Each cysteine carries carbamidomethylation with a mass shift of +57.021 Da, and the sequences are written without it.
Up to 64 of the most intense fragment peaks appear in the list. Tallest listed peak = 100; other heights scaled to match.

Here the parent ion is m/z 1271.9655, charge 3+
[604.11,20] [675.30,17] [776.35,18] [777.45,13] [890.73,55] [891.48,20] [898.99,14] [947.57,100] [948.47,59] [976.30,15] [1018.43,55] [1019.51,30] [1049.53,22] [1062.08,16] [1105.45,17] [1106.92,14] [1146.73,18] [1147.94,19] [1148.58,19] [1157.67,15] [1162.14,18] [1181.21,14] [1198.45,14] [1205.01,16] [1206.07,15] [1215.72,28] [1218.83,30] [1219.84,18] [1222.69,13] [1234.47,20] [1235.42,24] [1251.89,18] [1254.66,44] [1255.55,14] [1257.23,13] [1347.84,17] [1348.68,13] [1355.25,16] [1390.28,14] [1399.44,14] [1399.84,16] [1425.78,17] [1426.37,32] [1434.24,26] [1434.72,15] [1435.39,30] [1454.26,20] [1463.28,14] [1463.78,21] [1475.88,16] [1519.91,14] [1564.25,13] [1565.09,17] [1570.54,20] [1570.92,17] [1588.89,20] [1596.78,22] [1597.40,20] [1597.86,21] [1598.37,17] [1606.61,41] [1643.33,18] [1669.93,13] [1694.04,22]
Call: TVDLTGTPDQISKAEQLITDVLQEAEAGNTAGSGGGGGR [0.90]
Calculated monoisotopic mass: 3812.8664 Da
Precursor error: +2.2 ppm
Share of listed intensity explained: 38%
Bond coverage: 10 of 38
Precursor neutral mass: 3812.875 Da
Explained peaks:
675.30  y9
776.35  y10
890.73  y11
947.57  y12
948.47  y12 iso1
1018.43  y13
1019.51  y13 iso1
1218.83  y15
1219.84  y15 iso1
1234.47  b23(2+)
1347.84  y16
1348.68  y16 iso1
1434.24  b27(2+)
1475.88  y17
1519.91  b29(2+)
1564.25  y32(2+)
1570.54  b30(2+)
1588.89  y18

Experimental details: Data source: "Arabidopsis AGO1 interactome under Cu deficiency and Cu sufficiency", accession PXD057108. This sample is of Arabidopsis thaliana origin. Seedlings grown 12 days on Cu-sufficient or Cu-deficient plates; TST-AGO1 complexes purified on Strep-Tactin XT; short SDS-PAGE, in-gel trypsin digestion, C18 desalting; nanoLC C18 60 min gradient, Orbitrap Fusion positive DDA Top50 with CID ion-trap MS/MS. Conditions of this sample: strain: Col-0; material: seedlings; time: 12 days growth; extract: Strep-Tactin affinity purification of TST-AGO1 complexes. Peptides were generated by digestion with trypsin. The instrument in this experiment was Orbitrap Fusion; ions were fragmented by CID. Fragment tolerance: 0.5 m/z.